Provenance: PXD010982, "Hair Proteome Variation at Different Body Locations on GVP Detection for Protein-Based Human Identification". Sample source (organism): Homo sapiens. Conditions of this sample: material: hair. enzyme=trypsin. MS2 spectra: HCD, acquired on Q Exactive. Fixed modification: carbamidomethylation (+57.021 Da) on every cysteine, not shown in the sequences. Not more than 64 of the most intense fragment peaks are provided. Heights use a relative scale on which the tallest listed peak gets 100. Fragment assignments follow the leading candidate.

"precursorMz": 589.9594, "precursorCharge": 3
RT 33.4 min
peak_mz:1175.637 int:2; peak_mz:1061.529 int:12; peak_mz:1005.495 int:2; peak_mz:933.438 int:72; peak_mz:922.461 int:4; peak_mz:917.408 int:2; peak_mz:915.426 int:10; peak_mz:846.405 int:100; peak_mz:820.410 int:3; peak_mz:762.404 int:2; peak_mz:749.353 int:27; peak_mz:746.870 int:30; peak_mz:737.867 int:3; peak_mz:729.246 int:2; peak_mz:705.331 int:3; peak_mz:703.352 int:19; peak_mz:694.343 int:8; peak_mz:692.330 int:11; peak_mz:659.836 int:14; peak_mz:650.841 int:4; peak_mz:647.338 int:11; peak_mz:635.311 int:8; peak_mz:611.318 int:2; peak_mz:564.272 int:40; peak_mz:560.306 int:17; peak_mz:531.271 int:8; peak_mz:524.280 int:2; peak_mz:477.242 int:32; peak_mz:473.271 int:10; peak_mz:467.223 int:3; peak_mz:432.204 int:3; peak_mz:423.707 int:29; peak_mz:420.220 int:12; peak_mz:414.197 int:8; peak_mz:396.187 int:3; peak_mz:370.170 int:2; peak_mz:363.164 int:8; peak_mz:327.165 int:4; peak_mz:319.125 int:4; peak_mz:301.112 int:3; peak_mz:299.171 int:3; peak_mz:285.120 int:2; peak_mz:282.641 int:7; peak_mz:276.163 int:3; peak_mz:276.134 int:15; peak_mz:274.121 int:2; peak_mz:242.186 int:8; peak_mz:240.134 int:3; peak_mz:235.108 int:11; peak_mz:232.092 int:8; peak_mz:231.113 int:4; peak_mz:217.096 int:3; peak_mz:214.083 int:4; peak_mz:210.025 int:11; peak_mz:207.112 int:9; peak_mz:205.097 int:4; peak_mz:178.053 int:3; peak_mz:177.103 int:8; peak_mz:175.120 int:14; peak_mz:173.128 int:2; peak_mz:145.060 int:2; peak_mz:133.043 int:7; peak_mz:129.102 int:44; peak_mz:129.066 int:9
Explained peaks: 175.120 y1 | 276.163 y2 | 420.220 y4 | 477.242 y5 | 564.272 y6 | 282.641 y6++ | 635.311 y7 | 692.330 y8 | 749.353 y9 | 846.405 y10 | 423.707 y10++ | 933.438 y11 | 467.223 y11++ | 1061.529 y12 | 531.271 y12++ | 659.836 y15++ | 820.410 y18++ | 129.066 b2 | 276.134 b3 | 363.164 b4 | 922.461 b10 | 915.426 y11-H2O | 650.841 y15-H2O++ | 737.867 y17-H2O++ | 145.060 internal-SG | 177.103 internal-GF-CO | 205.097 internal-GF | 207.112 internal-FS-CO | 214.083 internal-SSG-H2O | 217.096 internal-FS-H2O | 232.092 internal-SSG | 235.108 internal-FS | 242.186 internal-LK | 319.125 internal-SSGS | 370.170 internal-PGGAS
Possible identities:
#1 AGFSSGSLKSPGGASGGSTR (0.99)
PTMs: none
Calculated mass: 1766.8547 Da
Intensity explained: 70%
Protein: Keratin, type I cuticular Ha5 (KRT35, Q92764)